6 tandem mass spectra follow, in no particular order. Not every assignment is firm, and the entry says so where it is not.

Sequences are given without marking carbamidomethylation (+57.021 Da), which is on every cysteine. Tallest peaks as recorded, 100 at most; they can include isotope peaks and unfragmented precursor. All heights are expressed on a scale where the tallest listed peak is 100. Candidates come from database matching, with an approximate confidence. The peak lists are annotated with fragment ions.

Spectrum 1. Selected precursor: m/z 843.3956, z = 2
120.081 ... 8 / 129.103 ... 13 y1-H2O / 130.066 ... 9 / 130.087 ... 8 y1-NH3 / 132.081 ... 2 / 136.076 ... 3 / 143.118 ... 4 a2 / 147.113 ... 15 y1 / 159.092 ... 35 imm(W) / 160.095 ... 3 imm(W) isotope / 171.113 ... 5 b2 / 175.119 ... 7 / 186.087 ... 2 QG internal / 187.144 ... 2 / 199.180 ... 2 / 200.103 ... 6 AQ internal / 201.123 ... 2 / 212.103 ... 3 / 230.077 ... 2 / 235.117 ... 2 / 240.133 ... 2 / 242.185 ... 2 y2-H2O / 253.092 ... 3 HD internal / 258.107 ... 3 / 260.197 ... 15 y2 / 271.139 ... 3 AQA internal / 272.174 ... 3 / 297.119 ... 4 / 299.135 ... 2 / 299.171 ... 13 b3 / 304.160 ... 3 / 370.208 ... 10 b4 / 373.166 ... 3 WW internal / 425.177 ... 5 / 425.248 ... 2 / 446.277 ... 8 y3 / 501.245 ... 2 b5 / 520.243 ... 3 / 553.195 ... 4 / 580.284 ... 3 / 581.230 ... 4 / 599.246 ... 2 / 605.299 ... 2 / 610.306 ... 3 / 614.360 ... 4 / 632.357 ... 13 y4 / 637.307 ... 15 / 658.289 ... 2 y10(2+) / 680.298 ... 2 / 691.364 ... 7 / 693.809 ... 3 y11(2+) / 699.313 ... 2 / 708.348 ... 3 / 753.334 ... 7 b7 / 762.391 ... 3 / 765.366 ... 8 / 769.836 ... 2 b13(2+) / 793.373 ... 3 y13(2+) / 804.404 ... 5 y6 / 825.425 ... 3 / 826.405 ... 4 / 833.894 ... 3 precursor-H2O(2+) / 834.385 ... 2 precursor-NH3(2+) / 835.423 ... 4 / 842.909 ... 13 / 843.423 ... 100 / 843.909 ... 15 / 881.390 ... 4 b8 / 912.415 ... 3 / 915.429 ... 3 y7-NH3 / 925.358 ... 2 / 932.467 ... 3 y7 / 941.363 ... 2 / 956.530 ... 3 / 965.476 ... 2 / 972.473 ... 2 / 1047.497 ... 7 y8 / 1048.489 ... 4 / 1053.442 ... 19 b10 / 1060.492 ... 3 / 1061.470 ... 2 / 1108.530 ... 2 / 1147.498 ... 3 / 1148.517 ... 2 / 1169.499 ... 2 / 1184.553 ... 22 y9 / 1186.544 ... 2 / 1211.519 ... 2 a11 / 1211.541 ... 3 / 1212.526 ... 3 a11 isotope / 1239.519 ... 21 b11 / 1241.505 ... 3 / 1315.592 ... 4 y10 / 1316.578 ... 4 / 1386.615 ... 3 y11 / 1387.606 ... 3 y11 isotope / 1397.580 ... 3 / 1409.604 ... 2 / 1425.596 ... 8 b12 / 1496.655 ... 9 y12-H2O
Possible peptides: {"VAQAMHDQGDWWIK selected as M+1": "99%"}
PTMs: none; Bond coverage: 12 of 13; Protein's organism: Sordaria macrospora; Stretches of unproven order: G9-D10

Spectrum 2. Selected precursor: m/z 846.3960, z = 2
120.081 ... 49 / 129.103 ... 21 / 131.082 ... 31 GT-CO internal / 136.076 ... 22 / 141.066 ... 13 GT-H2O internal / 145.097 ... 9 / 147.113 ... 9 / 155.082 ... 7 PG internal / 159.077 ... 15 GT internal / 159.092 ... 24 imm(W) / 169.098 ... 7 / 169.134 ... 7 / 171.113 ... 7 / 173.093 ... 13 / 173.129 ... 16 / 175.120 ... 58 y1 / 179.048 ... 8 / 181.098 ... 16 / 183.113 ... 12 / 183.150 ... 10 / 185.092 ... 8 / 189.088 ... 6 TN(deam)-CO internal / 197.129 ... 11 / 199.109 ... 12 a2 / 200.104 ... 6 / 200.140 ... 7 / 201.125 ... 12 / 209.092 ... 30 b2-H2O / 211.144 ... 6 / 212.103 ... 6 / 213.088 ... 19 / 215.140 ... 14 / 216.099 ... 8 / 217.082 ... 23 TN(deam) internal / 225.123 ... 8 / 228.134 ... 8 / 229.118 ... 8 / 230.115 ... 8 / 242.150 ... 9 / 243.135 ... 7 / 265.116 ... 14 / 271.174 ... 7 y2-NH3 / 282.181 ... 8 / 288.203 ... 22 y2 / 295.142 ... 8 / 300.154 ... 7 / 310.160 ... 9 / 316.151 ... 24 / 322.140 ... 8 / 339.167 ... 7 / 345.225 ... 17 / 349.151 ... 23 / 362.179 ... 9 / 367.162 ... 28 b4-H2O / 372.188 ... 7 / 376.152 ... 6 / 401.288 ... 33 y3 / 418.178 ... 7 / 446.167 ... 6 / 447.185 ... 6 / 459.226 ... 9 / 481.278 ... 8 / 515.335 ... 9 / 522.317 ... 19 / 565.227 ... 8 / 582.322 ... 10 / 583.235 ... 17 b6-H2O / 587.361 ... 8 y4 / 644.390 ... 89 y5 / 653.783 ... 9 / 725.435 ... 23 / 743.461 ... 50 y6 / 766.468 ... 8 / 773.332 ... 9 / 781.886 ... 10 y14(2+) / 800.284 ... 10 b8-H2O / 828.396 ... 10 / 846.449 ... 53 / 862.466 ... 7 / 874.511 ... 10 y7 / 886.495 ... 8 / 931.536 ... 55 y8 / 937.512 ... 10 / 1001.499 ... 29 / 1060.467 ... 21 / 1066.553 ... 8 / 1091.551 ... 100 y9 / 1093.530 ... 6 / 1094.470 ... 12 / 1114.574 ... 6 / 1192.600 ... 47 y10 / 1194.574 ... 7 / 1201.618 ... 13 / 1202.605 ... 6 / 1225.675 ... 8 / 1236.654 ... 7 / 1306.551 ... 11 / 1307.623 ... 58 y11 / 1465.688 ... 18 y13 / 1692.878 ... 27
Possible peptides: {"EPGTN(deam)TCGMVGWLIR": "99%"}
PTMs: deamidation on N5; Bond coverage: 13 of 14; Protein's organism: Sordaria macrospora; Stretches of unproven order: G3-T4

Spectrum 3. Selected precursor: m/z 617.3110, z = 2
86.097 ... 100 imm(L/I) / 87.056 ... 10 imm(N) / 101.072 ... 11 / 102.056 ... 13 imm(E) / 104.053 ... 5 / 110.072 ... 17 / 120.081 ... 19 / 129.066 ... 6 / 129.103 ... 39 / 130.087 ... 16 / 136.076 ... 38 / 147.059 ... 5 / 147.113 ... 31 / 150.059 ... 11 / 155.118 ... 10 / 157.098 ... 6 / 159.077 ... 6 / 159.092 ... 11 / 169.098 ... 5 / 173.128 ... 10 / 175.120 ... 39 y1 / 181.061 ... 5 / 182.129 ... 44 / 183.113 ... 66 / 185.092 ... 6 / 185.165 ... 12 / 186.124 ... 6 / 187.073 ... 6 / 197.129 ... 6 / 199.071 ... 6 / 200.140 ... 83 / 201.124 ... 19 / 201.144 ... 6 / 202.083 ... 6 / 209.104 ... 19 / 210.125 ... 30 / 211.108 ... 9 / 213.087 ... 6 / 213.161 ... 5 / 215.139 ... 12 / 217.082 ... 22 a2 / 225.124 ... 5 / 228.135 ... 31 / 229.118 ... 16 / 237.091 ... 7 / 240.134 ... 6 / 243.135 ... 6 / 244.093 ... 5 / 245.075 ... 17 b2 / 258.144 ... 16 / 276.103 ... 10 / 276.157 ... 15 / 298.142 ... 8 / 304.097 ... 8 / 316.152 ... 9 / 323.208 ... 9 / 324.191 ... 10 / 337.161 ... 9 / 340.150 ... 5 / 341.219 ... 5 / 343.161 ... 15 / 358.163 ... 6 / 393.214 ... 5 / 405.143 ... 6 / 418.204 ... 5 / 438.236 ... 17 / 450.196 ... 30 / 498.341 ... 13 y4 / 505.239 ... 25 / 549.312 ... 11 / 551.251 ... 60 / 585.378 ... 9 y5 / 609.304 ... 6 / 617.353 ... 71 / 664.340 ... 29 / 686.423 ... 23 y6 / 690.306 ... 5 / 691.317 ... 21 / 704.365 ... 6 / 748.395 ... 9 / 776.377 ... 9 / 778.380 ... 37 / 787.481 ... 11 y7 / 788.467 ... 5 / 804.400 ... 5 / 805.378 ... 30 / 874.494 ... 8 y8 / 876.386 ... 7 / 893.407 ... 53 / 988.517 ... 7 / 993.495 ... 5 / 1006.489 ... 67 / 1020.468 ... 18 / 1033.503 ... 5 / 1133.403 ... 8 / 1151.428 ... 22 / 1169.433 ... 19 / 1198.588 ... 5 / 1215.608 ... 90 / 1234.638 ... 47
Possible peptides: {"DENSTTSPLLR selected as M+1": "90%"}
PTMs: none; Bond coverage: 7 of 10; Protein's organism: Sordaria macrospora; Stretches of unproven order: D1-E2, P8-L10

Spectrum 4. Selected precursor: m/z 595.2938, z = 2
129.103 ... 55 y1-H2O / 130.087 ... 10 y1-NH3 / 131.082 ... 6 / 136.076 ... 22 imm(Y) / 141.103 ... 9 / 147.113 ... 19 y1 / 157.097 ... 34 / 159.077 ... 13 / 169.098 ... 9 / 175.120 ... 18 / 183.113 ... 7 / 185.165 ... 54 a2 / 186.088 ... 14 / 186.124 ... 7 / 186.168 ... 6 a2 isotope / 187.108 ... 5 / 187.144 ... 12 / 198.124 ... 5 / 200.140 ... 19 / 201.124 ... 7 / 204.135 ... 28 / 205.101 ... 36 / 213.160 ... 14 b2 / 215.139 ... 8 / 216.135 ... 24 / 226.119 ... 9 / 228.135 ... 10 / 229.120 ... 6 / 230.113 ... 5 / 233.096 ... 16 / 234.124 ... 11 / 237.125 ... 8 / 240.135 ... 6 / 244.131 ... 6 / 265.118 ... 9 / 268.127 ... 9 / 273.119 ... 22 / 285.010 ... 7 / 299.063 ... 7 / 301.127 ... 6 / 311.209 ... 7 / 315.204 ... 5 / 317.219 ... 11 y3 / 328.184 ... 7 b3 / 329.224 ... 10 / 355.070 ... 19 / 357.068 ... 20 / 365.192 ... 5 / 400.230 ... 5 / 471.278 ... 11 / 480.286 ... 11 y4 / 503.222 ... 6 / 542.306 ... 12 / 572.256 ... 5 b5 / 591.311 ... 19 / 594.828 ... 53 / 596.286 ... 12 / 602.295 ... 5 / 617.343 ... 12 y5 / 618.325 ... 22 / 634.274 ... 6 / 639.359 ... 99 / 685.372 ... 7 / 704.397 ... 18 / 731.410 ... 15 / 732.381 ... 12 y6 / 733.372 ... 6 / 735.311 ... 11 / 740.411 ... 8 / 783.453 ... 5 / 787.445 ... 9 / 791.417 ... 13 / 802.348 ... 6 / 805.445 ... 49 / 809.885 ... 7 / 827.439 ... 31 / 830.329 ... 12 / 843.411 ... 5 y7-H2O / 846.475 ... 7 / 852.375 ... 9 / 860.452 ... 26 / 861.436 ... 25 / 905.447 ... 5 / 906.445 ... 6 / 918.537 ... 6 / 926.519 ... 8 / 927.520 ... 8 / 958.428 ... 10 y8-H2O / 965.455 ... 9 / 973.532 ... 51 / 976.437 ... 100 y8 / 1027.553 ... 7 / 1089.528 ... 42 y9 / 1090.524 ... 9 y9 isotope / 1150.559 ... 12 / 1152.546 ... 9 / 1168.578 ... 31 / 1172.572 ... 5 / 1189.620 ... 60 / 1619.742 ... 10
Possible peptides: {"VLDEDHYGLK selected as M+1": "80%", "VLDEDHYLGK selected as M+1": "20%"}
These differ by one swap of neighbours.

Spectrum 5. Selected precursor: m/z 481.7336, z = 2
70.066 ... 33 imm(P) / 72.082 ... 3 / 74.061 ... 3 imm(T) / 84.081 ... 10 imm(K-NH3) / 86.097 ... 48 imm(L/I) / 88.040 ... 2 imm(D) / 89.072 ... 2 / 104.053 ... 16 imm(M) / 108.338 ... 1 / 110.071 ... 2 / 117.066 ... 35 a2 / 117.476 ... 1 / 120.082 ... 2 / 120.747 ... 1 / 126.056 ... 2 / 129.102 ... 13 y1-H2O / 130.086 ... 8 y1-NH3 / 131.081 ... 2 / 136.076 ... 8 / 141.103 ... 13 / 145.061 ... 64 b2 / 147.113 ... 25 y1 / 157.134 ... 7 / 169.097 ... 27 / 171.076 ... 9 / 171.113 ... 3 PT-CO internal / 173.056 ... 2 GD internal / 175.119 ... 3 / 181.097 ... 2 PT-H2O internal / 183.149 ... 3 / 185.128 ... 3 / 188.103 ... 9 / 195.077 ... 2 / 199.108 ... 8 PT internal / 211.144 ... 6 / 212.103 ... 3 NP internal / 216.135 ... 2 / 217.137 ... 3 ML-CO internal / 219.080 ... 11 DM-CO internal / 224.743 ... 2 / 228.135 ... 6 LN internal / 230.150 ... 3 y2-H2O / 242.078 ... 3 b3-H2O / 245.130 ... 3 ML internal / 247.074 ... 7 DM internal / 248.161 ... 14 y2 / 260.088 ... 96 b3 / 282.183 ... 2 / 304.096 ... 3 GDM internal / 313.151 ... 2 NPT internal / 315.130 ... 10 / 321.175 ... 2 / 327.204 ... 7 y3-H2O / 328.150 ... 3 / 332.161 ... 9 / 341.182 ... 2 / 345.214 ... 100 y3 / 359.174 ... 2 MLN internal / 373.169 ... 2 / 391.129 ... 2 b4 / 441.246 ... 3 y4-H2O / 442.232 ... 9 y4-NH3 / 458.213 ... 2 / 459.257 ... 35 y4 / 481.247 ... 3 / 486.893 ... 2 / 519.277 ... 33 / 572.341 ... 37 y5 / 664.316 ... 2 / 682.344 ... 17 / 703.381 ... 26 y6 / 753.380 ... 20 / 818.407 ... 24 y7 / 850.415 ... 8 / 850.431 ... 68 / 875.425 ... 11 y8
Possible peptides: {"SGDMLNPTK": "99%"}
PTMs: none; Bond coverage: 8 of 8; Protein's organism: Sordaria macrospora; Stretches of unproven order: none

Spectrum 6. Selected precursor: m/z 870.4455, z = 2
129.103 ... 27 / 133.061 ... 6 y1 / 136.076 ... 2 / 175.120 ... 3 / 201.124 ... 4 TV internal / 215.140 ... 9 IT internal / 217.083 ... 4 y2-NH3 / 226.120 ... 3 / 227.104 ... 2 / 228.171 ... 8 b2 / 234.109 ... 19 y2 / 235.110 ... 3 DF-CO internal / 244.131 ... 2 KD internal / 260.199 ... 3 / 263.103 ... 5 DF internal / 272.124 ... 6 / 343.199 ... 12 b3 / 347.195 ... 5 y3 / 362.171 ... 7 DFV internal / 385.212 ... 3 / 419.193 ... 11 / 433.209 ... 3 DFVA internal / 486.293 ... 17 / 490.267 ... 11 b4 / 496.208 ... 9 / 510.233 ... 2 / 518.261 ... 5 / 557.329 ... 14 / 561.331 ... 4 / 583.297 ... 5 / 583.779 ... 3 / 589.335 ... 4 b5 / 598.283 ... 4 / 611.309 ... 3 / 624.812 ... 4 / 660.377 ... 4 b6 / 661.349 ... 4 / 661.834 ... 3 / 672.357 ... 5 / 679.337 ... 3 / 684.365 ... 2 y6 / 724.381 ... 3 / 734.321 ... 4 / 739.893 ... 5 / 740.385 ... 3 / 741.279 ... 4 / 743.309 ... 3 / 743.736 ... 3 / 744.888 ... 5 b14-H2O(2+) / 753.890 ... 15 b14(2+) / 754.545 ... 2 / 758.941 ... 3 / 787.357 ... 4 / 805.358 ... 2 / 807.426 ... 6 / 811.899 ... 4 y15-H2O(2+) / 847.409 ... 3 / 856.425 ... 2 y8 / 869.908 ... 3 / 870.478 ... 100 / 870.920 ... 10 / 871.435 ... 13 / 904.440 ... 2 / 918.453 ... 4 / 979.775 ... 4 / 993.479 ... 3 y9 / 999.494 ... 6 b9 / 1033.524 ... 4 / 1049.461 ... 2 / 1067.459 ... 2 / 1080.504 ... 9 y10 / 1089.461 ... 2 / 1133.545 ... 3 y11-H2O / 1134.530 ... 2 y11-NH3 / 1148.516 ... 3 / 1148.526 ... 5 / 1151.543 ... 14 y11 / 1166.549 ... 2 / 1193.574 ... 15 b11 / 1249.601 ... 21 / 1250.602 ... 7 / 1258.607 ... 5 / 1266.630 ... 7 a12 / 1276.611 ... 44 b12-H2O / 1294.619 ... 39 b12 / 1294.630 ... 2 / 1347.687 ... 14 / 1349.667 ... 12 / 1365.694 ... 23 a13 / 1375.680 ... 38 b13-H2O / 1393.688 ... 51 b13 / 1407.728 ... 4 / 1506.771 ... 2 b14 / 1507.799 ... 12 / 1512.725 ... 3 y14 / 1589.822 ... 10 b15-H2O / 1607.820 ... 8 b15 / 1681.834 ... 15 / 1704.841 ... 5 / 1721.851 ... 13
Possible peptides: {"VKDFVASHDGHTVITN": "99%"}
PTMs: none; Bond coverage: 14 of 15; Protein's organism: Sordaria macrospora; Stretches of unproven order: V1-K2

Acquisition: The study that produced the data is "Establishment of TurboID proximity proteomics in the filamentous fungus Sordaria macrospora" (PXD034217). The specimen is from Sordaria macrospora. Cleaved with trypsin. Instrument for these spectra: Q Exactive HF. The peak lists were processed by MaxQuant, which moves fragments of known charge to their 1+ m/z.